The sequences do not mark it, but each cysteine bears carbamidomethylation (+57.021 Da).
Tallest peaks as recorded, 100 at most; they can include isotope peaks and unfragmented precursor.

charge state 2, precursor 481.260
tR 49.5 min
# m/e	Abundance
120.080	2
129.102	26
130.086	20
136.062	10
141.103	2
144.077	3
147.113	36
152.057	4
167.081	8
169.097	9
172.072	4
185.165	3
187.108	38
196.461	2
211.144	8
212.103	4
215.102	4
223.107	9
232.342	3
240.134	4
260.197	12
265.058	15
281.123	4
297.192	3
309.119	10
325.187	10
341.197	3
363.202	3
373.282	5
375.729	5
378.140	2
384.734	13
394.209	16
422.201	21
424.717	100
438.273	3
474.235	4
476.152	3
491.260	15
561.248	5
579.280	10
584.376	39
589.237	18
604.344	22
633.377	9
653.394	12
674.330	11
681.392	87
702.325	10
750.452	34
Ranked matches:
  IPS[Phospho]PNILK: 0.99
Modifications: phosphorylation on S3
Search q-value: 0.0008
Measured neutral mass: 960.505 Da
Interpreted peaks: 147.113 (y1+); 260.197 (y2+); 373.282 (y3+); 584.376 (y5+); 424.717 (y7++); 211.144 (b2+); 378.140 (b3+); 589.237 (b5+); 702.325 (b6+); 129.102 (y1-H2O+); 130.086 (y1-NH3+); 653.394 (y6-H3PO4+); 750.452 (y7-H3PO4+); 375.729 (y7-H3PO4++); 491.260 (b5-H3PO4+); 604.344 (b6-H3PO4+); 674.330 (a6+); 212.103 (PN internal); 265.058 (PS[Phospho] internal); 325.187 (PNI internal); 438.273 (PNIL internal); 476.152 (PS[Phospho]PN internal)

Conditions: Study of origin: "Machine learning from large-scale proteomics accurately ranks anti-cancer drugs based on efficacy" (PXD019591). The sample was sourced from Homo sapiens. Sample details: material: cancer cell line. Digestion protease: trypsin. The instrument in this experiment was Q Exactive Plus.